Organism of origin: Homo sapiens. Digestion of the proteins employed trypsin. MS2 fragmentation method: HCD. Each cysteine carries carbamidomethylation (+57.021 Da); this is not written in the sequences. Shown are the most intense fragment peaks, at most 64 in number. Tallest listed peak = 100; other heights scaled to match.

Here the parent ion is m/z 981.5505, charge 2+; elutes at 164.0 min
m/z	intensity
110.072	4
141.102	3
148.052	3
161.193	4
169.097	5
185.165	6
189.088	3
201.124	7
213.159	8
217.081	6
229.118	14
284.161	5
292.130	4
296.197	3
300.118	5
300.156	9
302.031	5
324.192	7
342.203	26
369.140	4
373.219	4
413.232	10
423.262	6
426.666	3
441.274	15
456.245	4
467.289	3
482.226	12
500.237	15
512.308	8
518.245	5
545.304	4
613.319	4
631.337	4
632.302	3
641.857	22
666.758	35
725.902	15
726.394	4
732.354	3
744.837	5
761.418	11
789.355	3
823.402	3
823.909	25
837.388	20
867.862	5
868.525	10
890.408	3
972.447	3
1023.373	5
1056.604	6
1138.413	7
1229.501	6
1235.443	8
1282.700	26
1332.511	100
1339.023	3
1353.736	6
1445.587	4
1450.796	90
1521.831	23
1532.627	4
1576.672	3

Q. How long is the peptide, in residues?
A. The peptide is 19 residues long.

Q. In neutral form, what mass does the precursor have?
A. Multiplying (m/z − 1.00728) by 2 gives a neutral mass of 1961.086 Da.

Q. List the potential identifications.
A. EVLVAPAPESTPIITAPTR
Assignment confidence: 99%

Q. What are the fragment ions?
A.
373.219 y3
545.304 y5
868.525 y8
1056.604 y10
1282.700 y12
641.857 y12 2+
1353.736 y13
1450.796 y14
725.902 y14 2+
1521.831 y15
761.418 y15 2+
229.118 b2
342.203 b3
441.274 b4
512.308 b5
324.192 b3-H2O
423.262 b4-H2O
201.124 a2
141.102 int(AP-CO)
169.097 int(AP)
185.165 int(VL-CO)
189.088 int(ST)
213.159 int(VL)
217.081 int(ES)
482.226 int(PAPES)

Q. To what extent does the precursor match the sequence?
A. The mass error is +1.6 ppm, as the calculated m/z is 981.5489.

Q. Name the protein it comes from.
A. Nascent polypeptide-associated complex subunit alpha, muscle-specific form (NACA, E9PAV3), residues 1683 to 1701.